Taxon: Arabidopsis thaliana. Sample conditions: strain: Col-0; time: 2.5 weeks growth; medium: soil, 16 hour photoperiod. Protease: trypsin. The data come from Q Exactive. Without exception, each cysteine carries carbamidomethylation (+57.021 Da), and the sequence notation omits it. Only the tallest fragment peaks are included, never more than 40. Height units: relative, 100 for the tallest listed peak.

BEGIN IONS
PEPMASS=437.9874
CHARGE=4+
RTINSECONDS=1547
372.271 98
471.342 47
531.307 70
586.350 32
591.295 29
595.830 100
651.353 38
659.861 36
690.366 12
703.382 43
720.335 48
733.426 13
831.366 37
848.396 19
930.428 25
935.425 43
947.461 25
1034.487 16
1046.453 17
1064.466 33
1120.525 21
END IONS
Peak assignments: y5 at 586.350; y6 +F at 733.426; y9 2+ +TRA at 531.307; y10 2+ +E at 595.830; y11 2+ +Q at 659.861; y12 2+ +S at 703.382; y11-NH3 2+ at 651.353
Top hit: TLESQETRAFDVPKK
Confidence: fairly confident
Next best: none close
Modified residues: none; Molecular formula: C76H125N21O26; Precursor mass error: +5.7 ppm; Intensity explained: 41%; Backbone bonds with an ion: 6 of 14; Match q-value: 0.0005; Residues whose order the peaks leave open: T1-E3, T7-A9, D11-K15